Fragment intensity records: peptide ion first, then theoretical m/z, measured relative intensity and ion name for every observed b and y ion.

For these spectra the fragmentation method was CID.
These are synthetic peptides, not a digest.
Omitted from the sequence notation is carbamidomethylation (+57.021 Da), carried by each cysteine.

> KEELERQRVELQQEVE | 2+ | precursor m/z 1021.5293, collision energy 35
387.187   0.007 "b3";
500.271   0.009 "b4";
504.230   0.020 "y4";
535.291   0.023 "b8(2+)";
565.296   0.006 "y9(2+)";
584.825   0.037 "b9(2+)";
629.314   0.055 "b5";
629.325   0.055 "y10(2+)";
632.289   0.029 "y5";
649.347   0.158 "b10(2+)";
705.889   0.056 "b11(2+)";
707.376   0.228 "y11(2+)";
745.373   0.022 "y6";
769.918   0.214 "b12(2+)";
785.415   0.086 "b6";
828.439   0.425 "y13(2+)";
833.947   0.143 "b13(2+)";
874.415   0.054 "y7";
892.961   0.721 "y14(2+)";
898.469   1.000 "b14(2+)";
913.474   0.056 "b7";
948.003   0.408 "b15(2+)";
957.482   0.514 "y15(2+)";
973.484   0.023 "y8";
1069.575   0.042 "b8";
1129.585   0.062 "y9";
1168.643   0.024 "b9";
1257.643   0.071 "y10";
1297.686   0.078 "b10";
1410.770   0.012 "b11";
1413.745   0.092 "y11";
1538.828   0.002 "b12";
1542.787   0.003 "y12";
1655.871   0.003 "y13";
1666.887   0.001 "b13";
1784.914   0.003 "y14";
1795.930   0.001 "b14";
1913.956   0.001 "y15"

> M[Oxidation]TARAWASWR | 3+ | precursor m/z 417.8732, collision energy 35
175.119   0.112 "y1";
181.103   0.005 "y2(2+)";
224.619   0.118 "y3(2+)";
238.618   0.035 "b4(2+)";
249.090   0.146 "b2";
260.137   0.147 "y4(2+)";
274.136   0.026 "b5(2+)";
320.127   0.041 "b3";
353.177   0.412 "y5(2+)";
361.198   0.187 "y2";
367.176   0.354 "b6(2+)";
388.696   0.073 "y6(2+)";
402.695   0.378 "b7(2+)";
446.211   0.049 "b8(2+)";
448.230   0.819 "y3";
476.229   0.022 "b4";
502.265   1.000 "y8(2+)";
519.267   0.735 "y4";
539.250   0.018 "b9(2+)";
547.266   0.081 "b5";
552.789   0.417 "y9(2+)";
705.347   0.048 "y5";
733.345   0.044 "b6";
776.384   0.014 "y6";
804.382   0.017 "b7";
891.414   0.002 "b8"

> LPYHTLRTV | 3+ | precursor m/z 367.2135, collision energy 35
110.071   0.001 "imm. H";
118.086   0.001 "y1";
188.121   0.001 "y3(2+)";
211.144   0.017 "b2";
219.134   0.002 "y2";
244.663   0.001 "y4(2+)";
256.137   0.012 "b4(2+)";
295.187   0.025 "y5(2+)";
306.661   0.007 "b5(2+)";
363.203   0.001 "b6(2+)";
374.207   0.001 "b3";
375.235   0.009 "y3";
441.253   0.001 "b7(2+)";
445.248   0.095 "y7(2+)";
488.319   0.012 "y4";
491.777   0.002 "b8(2+)";
493.775   1.000 "y8(2+)";
511.266   0.011 "b4";
589.367   0.019 "y5";
612.314   0.001 "b5";
725.398   0.001 "b6";
726.426   0.006 "y6";
889.489   0.001 "y7"

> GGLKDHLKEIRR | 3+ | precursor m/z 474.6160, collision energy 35
166.114   0.008 "y2(2+)";
175.119   0.341 "y1";
222.656   0.485 "y3(2+)";
228.134   0.054 "b3";
236.132   0.018 "b5(2+)";
287.177   0.053 "y4(2+)";
304.661   0.036 "b6(2+)";
331.220   0.036 "y2";
351.224   0.161 "y5(2+)";
356.229   0.109 "b4";
361.203   0.043 "b7(2+)";
407.767   0.319 "y6(2+)";
425.251   0.108 "b8(2+)";
444.304   0.204 "y3";
476.296   0.352 "y7(2+)";
489.772   0.041 "b9(2+)";
533.809   1.000 "y8(2+)";
546.314   0.070 "b10(2+)";
573.347   0.187 "y4";
597.857   0.731 "y9(2+)";
608.315   0.141 "b6";
624.365   0.775 "b11(2+)";
654.399   0.109 "y10(2+)";
682.910   0.006 "y11(2+)";
701.442   0.113 "y5";
721.399   0.164 "b7";
814.526   0.021 "y6";
849.494   0.019 "b8";
951.585   0.001 "y7";
978.537   0.076 "b9";
1091.621   0.008 "b10"

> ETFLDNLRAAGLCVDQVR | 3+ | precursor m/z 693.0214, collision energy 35
231.098   0.020 "b2";
259.140   0.002 "y4(2+)";
274.187   0.078 "y2";
308.674   0.023 "y5(2+)";
378.166   0.032 "b3";
388.690   0.195 "y6(2+)";
402.246   0.117 "y3";
445.232   0.215 "y7(2+)";
473.742   0.196 "y8(2+)";
491.250   0.034 "b4";
495.256   0.014 "b8(2+)";
509.261   0.056 "y9(2+)";
517.273   0.617 "y4";
530.775   0.044 "b9(2+)";
544.779   0.046 "y10(2+)";
566.293   0.135 "b10(2+)";
594.804   0.083 "b11(2+)";
606.277   0.032 "b5";
616.341   0.815 "y5";
622.830   0.149 "y11(2+)";
651.346   0.303 "b12(2+)";
679.372   0.149 "y12(2+)";
720.320   0.006 "b6";
731.361   0.073 "b13(2+)";
736.394   0.203 "y13(2+)";
776.372   1.000 "y6";
780.896   0.142 "b14(2+)";
793.907   0.538 "y14(2+)";
833.404   0.023 "b7";
838.409   0.044 "b15(2+)";
850.449   0.451 "y15(2+)";
889.456   0.104 "y7";
902.438   0.088 "b16(2+)";
923.983   0.714 "y16(2+)";
946.477   0.456 "y8";
951.973   0.145 "b17(2+)";
974.507   0.022 "y17(2+)";
989.505   0.016 "b8";
1017.515   0.042 "y9";
1060.542   0.015 "b9";
1088.552   0.033 "y10";
1131.579   0.044 "b10";
1188.601   0.036 "b11";
1244.653   0.001 "y11";
1301.685   0.037 "b12";
1357.737   0.002 "y12";
1461.715   0.001 "b13";
1560.784   0.001 "b14"

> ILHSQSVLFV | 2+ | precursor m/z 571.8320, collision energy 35
227.175   0.006 "b2";
265.155   0.437 "y2";
290.166   0.001 "b5(2+)";
364.234   0.022 "b3";
378.239   0.108 "y3";
383.216   0.018 "b7(2+)";
439.758   0.266 "b8(2+)";
451.266   0.011 "b4";
477.307   0.019 "y4";
513.293   1.000 "b9(2+)";
515.290   0.010 "y9(2+)";
579.325   0.027 "b5";
666.357   0.024 "b6";
692.398   0.005 "y6";
765.425   0.239 "b7";
779.430   0.013 "y7";
878.509   0.822 "b8";
916.489   0.008 "y8";
1025.578   0.154 "b9";
1029.573   0.001 "y9"

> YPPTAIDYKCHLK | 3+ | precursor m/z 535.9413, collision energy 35
199.132   0.001 "y3(2+)";
260.197   0.005 "y2";
261.123   0.081 "b2";
279.147   0.005 "y4(2+)";
343.194   0.003 "y5(2+)";
358.176   0.002 "b3";
397.256   0.002 "y3";
424.726   0.111 "y6(2+)";
459.224   0.003 "b4";
482.239   0.083 "y7(2+)";
525.269   0.004 "b9(2+)";
530.261   0.019 "b5";
538.781   0.001 "y8(2+)";
557.286   0.008 "y4";
574.300   0.010 "y9(2+)";
605.284   0.001 "b10(2+)";
624.824   0.009 "y10(2+)";
643.345   0.004 "b6";
673.350   1.000 "y11(2+)";
673.814   1.000 "b11(2+)";
685.381   0.001 "y5";
721.877   0.065 "y12(2+)";
730.356   0.010 "b12(2+)";
758.372   0.047 "b7";
848.445   0.002 "y6";
921.435   0.001 "b8";
963.472   0.002 "y7";
1049.530   0.001 "b9";
1147.593   0.001 "y9";
1248.641   0.001 "y10"

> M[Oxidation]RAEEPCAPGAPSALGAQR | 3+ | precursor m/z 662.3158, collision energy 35
272.664   0.001 "y5(2+)";
303.178   0.013 "y2";
304.144   0.004 "b2";
317.137   0.002 "b5(2+)";
365.663   0.005 "b6(2+)";
374.215   0.036 "y3";
375.181   0.006 "b3";
400.225   0.176 "y8(2+)";
431.236   0.117 "y4";
435.743   0.129 "y9(2+)";
445.678   0.051 "b7(2+)";
481.197   0.440 "b8(2+)";
504.223   0.039 "b4";
512.780   0.650 "y11(2+)";
529.723   0.051 "b9(2+)";
544.320   0.051 "y5";
548.299   0.113 "y12(2+)";
558.234   0.062 "b10(2+)";
593.753   1.000 "b11(2+)";
615.357   0.041 "y6";
633.266   0.067 "b5";
642.279   0.010 "b12(2+)";
676.841   0.095 "y14(2+)";
685.795   0.026 "b13(2+)";
702.389   0.022 "y7";
721.314   0.050 "b14(2+)";
730.319   0.006 "b6";
777.856   0.123 "b15(2+)";
799.442   0.762 "y8";
805.883   0.001 "y16(2+)";
841.885   0.033 "b17(2+)";
870.479   0.041 "y9";
890.349   0.057 "b7";
927.501   0.038 "y10";
961.387   0.468 "b8";
1024.553   0.320 "y11";
1095.591   0.012 "y12";
1115.461   0.007 "b10";
1186.498   0.080 "b11";
1370.583   0.001 "b13"